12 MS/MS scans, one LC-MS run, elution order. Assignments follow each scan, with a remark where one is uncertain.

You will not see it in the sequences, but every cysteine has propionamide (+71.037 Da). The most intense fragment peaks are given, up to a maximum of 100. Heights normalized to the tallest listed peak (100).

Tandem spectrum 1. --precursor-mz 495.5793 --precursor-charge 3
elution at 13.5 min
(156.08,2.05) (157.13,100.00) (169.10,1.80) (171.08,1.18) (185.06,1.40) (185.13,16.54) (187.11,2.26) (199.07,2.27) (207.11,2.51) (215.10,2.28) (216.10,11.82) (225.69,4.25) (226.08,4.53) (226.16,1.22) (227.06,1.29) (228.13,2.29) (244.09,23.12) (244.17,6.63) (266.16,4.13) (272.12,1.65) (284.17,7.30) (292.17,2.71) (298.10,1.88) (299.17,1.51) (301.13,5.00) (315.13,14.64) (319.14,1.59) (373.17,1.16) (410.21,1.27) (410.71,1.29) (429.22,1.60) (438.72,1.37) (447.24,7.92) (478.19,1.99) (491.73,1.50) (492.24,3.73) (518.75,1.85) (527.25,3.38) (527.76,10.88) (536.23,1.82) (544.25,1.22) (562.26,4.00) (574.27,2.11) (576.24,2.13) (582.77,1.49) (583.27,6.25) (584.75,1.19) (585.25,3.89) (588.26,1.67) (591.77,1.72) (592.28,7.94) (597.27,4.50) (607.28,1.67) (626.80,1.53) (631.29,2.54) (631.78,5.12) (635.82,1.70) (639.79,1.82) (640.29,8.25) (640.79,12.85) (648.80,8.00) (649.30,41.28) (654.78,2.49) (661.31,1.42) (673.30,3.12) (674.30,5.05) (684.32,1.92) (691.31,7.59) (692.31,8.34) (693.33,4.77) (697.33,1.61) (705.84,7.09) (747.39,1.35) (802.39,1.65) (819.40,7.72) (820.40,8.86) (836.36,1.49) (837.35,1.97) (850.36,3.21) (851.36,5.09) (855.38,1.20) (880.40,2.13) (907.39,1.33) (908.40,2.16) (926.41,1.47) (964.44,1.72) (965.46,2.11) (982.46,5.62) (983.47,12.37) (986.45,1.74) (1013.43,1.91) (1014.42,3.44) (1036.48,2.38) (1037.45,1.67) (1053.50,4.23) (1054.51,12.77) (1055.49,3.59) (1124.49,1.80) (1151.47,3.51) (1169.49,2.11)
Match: VDGVETHTATTEPK
Conf.: 45%
Explained peaks:
244.17  y2
583.27  b6-H2O
693.33  y13++
215.10  b2
187.11  y3++
684.32  y13-H2O++
635.82  y12++
272.12  b3
747.39  y7
226.16  y2-H2O

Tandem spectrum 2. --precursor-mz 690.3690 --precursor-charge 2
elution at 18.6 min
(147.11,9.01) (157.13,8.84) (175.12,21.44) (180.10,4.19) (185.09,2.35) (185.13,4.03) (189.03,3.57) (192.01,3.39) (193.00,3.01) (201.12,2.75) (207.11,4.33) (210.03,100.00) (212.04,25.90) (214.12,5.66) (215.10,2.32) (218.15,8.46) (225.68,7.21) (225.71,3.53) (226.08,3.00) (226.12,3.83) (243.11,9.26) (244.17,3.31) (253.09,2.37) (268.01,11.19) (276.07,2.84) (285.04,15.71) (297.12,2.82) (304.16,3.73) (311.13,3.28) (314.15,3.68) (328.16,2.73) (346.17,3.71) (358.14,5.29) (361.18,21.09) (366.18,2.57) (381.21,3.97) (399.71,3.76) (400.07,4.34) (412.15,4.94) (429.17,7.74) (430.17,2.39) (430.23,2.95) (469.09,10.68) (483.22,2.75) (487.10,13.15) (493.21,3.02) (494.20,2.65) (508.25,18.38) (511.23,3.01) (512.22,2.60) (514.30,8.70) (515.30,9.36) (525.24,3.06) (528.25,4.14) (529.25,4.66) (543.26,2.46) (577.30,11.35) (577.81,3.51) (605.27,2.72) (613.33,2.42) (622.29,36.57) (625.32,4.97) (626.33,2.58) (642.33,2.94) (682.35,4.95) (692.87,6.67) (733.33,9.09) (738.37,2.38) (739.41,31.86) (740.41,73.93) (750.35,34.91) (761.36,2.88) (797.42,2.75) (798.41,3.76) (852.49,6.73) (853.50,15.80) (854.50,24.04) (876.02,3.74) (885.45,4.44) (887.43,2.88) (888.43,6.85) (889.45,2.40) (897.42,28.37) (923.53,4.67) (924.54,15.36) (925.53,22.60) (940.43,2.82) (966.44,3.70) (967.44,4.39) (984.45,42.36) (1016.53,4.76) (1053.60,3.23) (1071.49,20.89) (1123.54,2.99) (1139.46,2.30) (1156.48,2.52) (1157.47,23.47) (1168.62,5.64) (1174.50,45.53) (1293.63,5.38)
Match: VNNQ[+0.9840]ALPQPIER
Conf.: 50%
Alternatives: VNN[+0.9840]QALPQPIER (15%); VN[+0.9840]NQALPQPIER (10%)
Explained peaks (top candidate):
739.41  y6
175.12  y1
514.30  y4
852.49  y7
214.12  b2
625.32  y5-NH3
923.53  y8
528.25  b5
304.16  y2
311.13  b3-NH3
328.16  b3
738.37  b7

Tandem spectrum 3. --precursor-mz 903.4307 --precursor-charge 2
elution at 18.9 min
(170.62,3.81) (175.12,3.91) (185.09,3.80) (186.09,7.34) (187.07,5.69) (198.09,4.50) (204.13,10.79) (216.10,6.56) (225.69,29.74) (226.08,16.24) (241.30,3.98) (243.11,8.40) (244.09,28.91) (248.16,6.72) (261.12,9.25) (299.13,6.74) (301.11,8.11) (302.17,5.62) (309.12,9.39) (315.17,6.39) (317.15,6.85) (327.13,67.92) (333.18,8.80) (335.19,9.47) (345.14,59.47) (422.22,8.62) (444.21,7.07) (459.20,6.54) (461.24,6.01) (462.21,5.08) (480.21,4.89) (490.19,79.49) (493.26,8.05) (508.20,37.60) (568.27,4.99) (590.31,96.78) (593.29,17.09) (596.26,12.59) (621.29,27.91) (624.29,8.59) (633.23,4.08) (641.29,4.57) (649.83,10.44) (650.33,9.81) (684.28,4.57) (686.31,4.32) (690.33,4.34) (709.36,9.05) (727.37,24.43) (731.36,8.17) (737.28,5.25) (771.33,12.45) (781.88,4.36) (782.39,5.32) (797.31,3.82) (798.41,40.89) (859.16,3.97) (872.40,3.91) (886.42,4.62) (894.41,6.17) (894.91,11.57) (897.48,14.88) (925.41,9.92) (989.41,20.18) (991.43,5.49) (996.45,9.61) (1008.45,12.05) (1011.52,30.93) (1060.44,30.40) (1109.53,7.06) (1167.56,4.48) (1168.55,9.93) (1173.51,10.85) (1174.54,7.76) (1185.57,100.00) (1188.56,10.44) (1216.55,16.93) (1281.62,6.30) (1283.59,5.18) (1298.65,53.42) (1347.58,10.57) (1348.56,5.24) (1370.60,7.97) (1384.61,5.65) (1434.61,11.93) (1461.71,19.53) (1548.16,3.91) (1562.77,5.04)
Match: [+27.9949]-SQTYICNVAHPASSTK
Conf.: 90%
Chemical formula: C76H120N22O27S | Calculated mass: 1804.8414 Da | Intensity explained: 69% | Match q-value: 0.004
Explained peaks:
1185.57  y11
590.31  y6
490.19  b4-H2O
327.13  b3-H2O
345.14  b3
1298.65  y12
798.41  y8
508.20  b4
1011.52  y10
244.09  b2
621.29  b5
727.37  y7
1461.71  y13
593.29  y11++
1216.55  b10
226.08  b2-H2O
897.48  y9
771.33  b14-NH3++
1008.45  b8
894.91  precursor-NH3++
649.83  y12++
1168.55  y11-NH3
335.19  y3
709.36  y7-H2O
422.22  y4
731.36  y13++
493.26  y5
444.21  int(PASST)
317.15  a3
248.16  y2
216.10  a2
1281.62  y12-NH3
894.41  precursor-H2O++
782.39  y14++ 13C
1562.77  y14
480.21  a4
1167.56  y11-H2O
781.88  y14++

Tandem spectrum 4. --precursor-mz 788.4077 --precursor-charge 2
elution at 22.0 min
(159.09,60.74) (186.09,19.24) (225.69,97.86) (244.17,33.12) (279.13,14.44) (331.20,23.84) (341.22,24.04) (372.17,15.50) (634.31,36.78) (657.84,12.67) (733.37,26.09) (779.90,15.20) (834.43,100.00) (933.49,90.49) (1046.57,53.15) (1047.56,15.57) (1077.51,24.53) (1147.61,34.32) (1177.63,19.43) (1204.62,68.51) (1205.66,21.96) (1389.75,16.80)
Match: WGQGTLVTVSSESPK
Conf.: 99%
Chemical formula: C69H110N18O24 | Calculated mass: 1574.7940 Da | Intensity explained: 74% | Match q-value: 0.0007
Explained peaks:
834.43  y8
933.49  y9
1204.62  y12
159.09  imm W
1046.57  y10
634.31  y6
1147.61  y11
244.17  y2
733.37  y7
331.20  y3
186.09  int(GQ)
1389.75  y14
372.17  b3
779.90  precursor-NH3++
657.84  y13-H2O++

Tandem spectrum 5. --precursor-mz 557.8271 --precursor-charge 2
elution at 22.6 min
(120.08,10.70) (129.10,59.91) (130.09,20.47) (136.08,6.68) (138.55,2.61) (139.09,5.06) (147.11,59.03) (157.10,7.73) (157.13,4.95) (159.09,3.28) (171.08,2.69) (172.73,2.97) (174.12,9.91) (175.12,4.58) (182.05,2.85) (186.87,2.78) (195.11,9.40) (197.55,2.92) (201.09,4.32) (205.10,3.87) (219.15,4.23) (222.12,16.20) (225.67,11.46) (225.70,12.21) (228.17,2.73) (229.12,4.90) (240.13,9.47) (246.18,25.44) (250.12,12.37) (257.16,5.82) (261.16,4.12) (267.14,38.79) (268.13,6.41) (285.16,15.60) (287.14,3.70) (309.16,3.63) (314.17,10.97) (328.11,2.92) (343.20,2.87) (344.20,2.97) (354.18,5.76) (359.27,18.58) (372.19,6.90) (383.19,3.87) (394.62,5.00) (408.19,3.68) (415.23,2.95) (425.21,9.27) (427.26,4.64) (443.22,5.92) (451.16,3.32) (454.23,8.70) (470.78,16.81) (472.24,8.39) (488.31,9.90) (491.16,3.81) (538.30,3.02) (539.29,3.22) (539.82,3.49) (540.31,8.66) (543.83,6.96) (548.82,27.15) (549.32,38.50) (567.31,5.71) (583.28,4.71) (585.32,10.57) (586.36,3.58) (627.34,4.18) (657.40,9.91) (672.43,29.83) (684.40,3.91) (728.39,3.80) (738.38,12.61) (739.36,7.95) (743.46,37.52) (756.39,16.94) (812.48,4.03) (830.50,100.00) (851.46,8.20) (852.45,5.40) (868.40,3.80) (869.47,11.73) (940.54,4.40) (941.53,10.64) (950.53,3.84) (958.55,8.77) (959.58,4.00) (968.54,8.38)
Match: [+27.9949]-KQSALAELVK
Conf.: 90%
Chemical formula: C49H87N13O16 | Calculated mass: 1113.6394 Da | Intensity explained: 72% | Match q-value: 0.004
Explained peaks:
830.50  y8
129.10  a1
147.11  y1
267.14  b2-H2O
549.32  precursor-NH3++
743.46  y7
672.43  y6
548.82  precursor-H2O++
246.18  y2
130.09  y1-NH3
359.27  y3
756.39  b7
470.78  y9-H2O++
285.16  b2
738.38  b7-H2O
869.47  b8
314.17  b6++
941.53  y9-NH3
488.31  y4
425.21  b4-H2O
958.55  y9
968.54  b9
851.46  b8-H2O
739.36  b7-NH3
157.10  b1
372.19  b3
268.13  b2-NH3
443.22  b4
257.16  a2
354.18  b3-H2O
852.45  b8-NH3
427.26  int(LAEL)
940.54  y9-H2O
201.09  int(AE)
627.34  b6
812.48  y8-H2O
950.53  b9-H2O
728.39  a7
287.14  int(QSA)
538.30  b5-H2O
344.20  a3
415.23  a4
228.17  y2-H2O

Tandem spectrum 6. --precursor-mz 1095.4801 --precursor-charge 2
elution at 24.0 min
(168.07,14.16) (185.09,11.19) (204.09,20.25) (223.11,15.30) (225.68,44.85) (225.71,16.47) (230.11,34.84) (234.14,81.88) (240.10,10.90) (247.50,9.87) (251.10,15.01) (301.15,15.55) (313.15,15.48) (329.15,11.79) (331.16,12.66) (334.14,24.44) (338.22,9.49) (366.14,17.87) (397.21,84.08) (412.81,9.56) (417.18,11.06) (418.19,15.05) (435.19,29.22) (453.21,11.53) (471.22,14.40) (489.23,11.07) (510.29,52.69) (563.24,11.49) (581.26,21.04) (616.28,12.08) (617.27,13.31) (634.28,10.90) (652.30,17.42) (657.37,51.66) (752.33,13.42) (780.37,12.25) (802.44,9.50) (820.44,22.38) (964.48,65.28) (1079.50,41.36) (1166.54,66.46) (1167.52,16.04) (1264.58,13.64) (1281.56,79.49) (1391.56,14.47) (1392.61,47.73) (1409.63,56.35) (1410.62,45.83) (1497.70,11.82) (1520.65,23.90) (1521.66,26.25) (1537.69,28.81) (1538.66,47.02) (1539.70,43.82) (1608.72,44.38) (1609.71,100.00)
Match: YSTTQAQQDSDGSYFLYSK isolated at M+1
Conf.: 55%
Alternatives: YSTTQAQQ[+0.9840]DSDGSYFLYSK (30%); YSTTQAQ[+0.9840]QDSDGSYFLYSK (5%)
Explained peaks (top candidate):
1609.71  y14 13C
397.21  y3
234.14  y2
1281.56  y11
1166.54  y10
964.48  y8
1409.63  y12
510.29  y4
657.37  y5
1392.61  y12-NH3
1608.72  y14
1079.50  y9
230.11  int(TQ)
435.19  b4-H2O
1537.69  y13
1521.66  y13-NH3 13C
334.14  b3-H2O
1520.65  y13-NH3
820.44  y6
581.26  b5
652.30  b6
301.15  int(TQA)
313.15  int(TTQ-H2O)
223.11  a2
251.10  b2
331.16  int(TTQ)
780.37  b7
453.21  b4
563.24  b5-H2O
634.28  b6-H2O

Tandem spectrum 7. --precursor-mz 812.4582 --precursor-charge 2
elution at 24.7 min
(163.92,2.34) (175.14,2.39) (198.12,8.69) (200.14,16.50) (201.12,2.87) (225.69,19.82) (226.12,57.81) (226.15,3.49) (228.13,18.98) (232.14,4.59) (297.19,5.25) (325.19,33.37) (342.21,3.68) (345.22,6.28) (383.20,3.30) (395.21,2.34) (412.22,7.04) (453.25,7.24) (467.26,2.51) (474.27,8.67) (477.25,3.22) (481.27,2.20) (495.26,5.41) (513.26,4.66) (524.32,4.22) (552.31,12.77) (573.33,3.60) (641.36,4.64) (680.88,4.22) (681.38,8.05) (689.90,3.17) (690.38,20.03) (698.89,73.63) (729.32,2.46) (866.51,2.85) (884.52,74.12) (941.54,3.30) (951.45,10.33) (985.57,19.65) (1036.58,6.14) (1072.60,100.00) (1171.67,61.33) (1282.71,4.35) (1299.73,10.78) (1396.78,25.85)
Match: K[+27.9949]APQVSTPTLVEIGR
Conf.: 55%
Alternatives: [+27.9949]-KAPQVSTPTLVEIGR (35%)
Explained peaks (top candidate):
1072.60  y10
884.52  y8
698.89  y13++
1171.67  y11
226.12  int(PQ)
325.19  b3
1396.78  y13
690.38  y13-NH3++
985.57  y9
228.13  b2
200.14  a2
552.31  b5
1299.73  y12
198.12  int(PQ-CO)
474.27  y4
453.25  b4
412.22  int(PQVS)
345.22  y3
297.19  a3
513.26  int(PQVST)
641.36  y12-H2O++
232.14  y2
1282.71  y12-NH3
524.32  a5
573.33  y5
866.51  y8-H2O

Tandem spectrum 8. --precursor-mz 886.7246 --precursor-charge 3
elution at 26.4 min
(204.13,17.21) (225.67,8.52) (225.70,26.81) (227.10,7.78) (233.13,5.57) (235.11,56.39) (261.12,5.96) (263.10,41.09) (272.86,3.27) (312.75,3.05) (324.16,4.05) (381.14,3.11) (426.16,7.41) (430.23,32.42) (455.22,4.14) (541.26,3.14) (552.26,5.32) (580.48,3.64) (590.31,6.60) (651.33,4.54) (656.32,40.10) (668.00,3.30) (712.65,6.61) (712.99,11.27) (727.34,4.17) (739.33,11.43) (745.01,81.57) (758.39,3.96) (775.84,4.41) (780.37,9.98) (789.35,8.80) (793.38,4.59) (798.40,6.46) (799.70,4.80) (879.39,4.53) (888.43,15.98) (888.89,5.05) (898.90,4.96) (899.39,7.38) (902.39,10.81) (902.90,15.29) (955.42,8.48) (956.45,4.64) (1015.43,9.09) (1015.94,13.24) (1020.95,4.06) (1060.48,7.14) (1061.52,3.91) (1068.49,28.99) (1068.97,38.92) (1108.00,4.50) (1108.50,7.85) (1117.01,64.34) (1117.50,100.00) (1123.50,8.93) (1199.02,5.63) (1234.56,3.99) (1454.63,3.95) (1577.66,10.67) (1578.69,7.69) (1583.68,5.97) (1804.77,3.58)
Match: DFYPPEIDVEW[+15.9949]QSNEHPEPEGK
Conf.: 35%
Explained peaks:
745.01  y19+++
1117.01  y19++
235.11  a2
263.10  b2
656.32  y6
430.23  y4
1068.49  y18++
204.13  y2
1123.50  y10
955.42  y16++
1108.50  y19-NH3++
426.16  b3
552.26  int(PPEID)
898.90  y15++
793.38  y7
651.33  int(PPEIDV)
1108.00  y19-H2O++
455.22  int(PEID)
324.16  int(PPE)
1234.56  y11-NH3
541.26  y5-H2O

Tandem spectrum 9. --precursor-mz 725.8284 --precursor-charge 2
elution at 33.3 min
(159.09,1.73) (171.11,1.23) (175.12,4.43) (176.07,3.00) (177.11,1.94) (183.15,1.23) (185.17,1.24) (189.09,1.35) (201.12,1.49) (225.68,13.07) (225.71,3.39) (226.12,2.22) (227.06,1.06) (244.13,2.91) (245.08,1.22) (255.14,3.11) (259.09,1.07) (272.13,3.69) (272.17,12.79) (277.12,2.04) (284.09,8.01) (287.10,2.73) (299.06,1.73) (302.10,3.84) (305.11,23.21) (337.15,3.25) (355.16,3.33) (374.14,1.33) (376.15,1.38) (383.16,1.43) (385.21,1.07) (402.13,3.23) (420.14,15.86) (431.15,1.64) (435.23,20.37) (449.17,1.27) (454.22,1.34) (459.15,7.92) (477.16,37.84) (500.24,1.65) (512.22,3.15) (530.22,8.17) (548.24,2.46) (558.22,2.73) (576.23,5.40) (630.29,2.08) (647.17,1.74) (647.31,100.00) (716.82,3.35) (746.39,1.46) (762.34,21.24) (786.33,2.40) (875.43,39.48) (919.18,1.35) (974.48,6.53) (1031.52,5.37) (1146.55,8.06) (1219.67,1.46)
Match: [+27.9949]-FEDGVLDPDYPR
Conf.: 90%
Chemical formula: C65H91N15O23 | Calculated mass: 1449.6412 Da | Intensity explained: 83% | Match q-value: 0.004
Explained peaks:
647.31  y5
875.43  y7
477.16  b4
305.11  b2
762.34  y6
435.23  y3
420.14  b3
272.17  y2
1146.55  y10
284.09  int(EDG-H2O)
459.15  b4-H2O
576.23  b5
1031.52  y9
175.12  y1
302.10  int(EDG)
272.13  int(DGV)
716.82  precursor-H2O++
402.13  b3-H2O
255.14  y2-NH3
176.07  b1
558.22  b5-H2O
287.10  b2-H2O
548.24  a5
786.33  b7-H2O
630.29  y5-NH3
277.12  a2
376.15  int(PDY)
449.17  a4
245.08  int(ED)
385.21  int(DGVL)
227.06  int(ED-H2O)

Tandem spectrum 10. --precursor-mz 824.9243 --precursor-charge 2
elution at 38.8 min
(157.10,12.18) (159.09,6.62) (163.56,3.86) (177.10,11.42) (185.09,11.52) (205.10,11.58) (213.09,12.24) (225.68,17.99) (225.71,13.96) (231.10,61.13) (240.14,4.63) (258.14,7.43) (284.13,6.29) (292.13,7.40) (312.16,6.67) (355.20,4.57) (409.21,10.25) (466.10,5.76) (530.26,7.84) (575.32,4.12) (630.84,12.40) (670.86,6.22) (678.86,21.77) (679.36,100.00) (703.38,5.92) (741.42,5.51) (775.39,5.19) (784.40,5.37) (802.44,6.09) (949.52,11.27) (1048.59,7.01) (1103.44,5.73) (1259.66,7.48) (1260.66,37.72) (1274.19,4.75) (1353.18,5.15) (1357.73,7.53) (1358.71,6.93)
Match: GFSPPDVFVQWLQ[+0.9840]K
Conf.: 90%
Alternatives: GFSPPDVFVQ[+0.9840]WLQK (5%)
Chemical formula: C80H113N17O21 | Calculated mass: 1647.8297 Da | Intensity explained: 59% | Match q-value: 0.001
Explained peaks (top candidate):
679.36  y11++
1260.66  y10
630.84  y10++
213.09  int(PD)
157.10  int(SP-CO)
205.10  b2
185.09  int(SP)
177.10  a2
949.52  y7
409.21  int(PPDV)
1357.73  y11
258.14  y2-H2O
292.13  b3
1048.59  y8
312.16  int(PDV)
159.09  imm W
802.44  y6
703.38  y5
575.32  y4

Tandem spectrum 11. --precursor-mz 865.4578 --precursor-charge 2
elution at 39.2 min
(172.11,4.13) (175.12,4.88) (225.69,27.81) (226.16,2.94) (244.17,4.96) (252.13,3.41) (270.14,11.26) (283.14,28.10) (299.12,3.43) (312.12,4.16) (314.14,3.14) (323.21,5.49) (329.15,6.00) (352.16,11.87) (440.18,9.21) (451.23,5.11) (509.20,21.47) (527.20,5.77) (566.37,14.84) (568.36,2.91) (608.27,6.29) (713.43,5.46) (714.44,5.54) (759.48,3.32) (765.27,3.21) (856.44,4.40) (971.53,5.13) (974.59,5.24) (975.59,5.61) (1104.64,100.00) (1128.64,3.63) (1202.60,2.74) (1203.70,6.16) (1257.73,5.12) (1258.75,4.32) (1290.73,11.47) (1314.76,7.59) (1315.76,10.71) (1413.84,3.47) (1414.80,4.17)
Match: [+27.9949]-EPGQSVPTFAVTSLLR
Conf.: 40%
Explained peaks:
1104.64  y10
283.14  int(PGQ)
509.20  b5-H2O
1290.73  y12
440.18  b4
608.27  b6-H2O
1203.70  y11
527.20  b5
175.12  y1
856.44  precursor-H2O++
312.12  b3
759.48  y7

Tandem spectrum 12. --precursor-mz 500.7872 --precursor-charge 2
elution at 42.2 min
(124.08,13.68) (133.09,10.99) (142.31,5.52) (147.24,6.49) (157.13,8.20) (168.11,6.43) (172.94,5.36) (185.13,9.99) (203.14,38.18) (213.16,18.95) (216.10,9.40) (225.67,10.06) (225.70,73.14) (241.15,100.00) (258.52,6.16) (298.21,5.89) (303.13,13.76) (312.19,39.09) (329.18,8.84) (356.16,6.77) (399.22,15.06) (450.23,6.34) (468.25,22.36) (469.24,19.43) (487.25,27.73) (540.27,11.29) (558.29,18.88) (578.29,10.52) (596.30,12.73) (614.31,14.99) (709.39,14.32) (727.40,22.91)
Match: [+27.9949]-LVASSQLALA
Conf.: 90%
Chemical formula: C44H77N11O15 | Calculated mass: 999.5601 Da | Intensity explained: 58% | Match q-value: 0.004
Explained peaks:
241.15  b2
312.19  b3
203.14  y2
727.40  b7
468.25  b5-H2O
213.16  a2
399.22  b4
614.31  b6
709.39  b7-H2O
303.13  int(SSQ)
596.30  b6-H2O
185.13  y2-H2O
216.10  int(SQ)
329.18  int(SQL)
298.21  int(LAL)

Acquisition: The proteins were cleaved with trypsin. Mass spectrometer: Orbitrap Exploris 240. Fragmentation method: HCD.